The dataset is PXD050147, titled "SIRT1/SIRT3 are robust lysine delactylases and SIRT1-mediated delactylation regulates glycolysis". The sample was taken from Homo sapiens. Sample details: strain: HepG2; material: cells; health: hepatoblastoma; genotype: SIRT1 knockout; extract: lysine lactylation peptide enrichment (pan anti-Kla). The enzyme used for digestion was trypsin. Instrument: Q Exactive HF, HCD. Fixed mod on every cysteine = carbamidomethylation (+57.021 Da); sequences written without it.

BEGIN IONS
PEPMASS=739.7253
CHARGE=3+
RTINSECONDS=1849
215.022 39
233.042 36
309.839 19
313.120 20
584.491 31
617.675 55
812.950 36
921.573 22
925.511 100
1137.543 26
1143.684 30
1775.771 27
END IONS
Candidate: GFYPQSHQEPVK(+72.02)HRPLPK
Probability: 0.35
Assignments:
812.950	y13(2+)
925.511	y15(2+)
1143.684	y9